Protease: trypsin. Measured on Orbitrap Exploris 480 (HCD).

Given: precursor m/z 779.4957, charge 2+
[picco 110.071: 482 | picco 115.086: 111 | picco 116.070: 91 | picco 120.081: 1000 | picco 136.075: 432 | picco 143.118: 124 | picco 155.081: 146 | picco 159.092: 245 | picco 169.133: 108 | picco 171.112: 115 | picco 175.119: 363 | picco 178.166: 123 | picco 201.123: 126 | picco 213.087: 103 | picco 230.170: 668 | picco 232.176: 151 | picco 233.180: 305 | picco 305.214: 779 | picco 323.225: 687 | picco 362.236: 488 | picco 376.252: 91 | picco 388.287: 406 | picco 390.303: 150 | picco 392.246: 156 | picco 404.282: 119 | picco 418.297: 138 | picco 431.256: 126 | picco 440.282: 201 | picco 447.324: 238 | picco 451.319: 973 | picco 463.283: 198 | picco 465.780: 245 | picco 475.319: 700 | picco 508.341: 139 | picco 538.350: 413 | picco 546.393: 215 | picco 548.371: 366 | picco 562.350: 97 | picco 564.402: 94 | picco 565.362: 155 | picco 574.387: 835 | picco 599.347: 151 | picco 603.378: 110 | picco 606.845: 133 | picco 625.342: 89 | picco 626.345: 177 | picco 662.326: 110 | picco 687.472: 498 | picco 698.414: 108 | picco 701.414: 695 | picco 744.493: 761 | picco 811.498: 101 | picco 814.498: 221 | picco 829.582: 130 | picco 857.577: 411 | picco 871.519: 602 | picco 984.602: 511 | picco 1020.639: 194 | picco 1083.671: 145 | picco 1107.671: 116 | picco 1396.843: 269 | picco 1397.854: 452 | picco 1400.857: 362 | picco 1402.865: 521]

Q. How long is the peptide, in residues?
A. 9 amino acid residues.

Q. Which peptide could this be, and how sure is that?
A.
- (+304.21)-GLVLGIYSK(+304.21) (confidence 0.99)

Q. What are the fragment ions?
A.
* 136.08 = imm(Y)
* 143.12 = internal-LG-CO
* 171.11 = internal-LG
* 305.21 = intact tag
* 362.24 = b1
* 447.32 = a2
* 451.32 = y1
* 475.32 = b2
* 538.35 = y2
* 546.39 = a3
* 574.39 = b3
* 687.47 = b4
* 701.41 = y3
* 744.49 = b5
* 814.50 = y4
* 829.58 = a6
* 857.58 = b6
* 871.52 = y5
* 984.60 = y6
* 1020.64 = b7
* 1083.67 = y7
* 1107.67 = b8

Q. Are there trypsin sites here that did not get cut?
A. None.